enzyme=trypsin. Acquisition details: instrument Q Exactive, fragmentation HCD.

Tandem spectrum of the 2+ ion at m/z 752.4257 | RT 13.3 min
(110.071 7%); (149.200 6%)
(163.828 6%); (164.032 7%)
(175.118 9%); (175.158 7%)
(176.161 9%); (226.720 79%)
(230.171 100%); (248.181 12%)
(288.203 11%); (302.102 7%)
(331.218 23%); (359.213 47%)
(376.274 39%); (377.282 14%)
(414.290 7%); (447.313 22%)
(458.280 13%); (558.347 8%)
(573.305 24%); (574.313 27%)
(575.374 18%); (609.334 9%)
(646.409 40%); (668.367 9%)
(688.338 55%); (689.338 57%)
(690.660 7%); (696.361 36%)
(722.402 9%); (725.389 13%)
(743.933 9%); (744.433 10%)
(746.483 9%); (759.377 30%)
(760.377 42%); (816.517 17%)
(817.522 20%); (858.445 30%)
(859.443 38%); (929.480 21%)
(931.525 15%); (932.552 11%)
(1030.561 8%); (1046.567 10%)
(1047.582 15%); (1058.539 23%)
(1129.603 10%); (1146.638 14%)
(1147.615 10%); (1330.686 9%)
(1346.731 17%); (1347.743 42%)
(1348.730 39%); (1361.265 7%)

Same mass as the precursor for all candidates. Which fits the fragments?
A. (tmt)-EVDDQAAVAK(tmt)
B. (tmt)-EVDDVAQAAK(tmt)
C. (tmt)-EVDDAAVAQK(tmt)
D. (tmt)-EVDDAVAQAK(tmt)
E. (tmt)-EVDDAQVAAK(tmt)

D - (tmt)-EVDDAVAQAK(tmt). The b and y ions that match come to 9 for A, 11 for B, 11 for C, 14 for D and 10 for E.

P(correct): 0.90
Fragment matches:
m/z 376.27: y1 +K(tmt)
m/z 447.31: y2 +A
m/z 575.37: y3 +Q
m/z 646.41: y4 +A
m/z 816.52: y6 +AV
m/z 931.53: y7 +D
m/z 1046.57: y8 +D
m/z 359.21: b1 +(tmt)-E
m/z 458.28: b2 +V
m/z 573.31: b3 +D
m/z 688.34: b4 +D
m/z 759.38: b5 +A
m/z 858.45: b6 +V
m/z 929.48: b7 +A
m/z 558.35: y3-NH3
m/z 331.22: a1
m/z 302.10: int(DDA)
m/z 230.17: intact tag
m/z 377.28: y1 isotope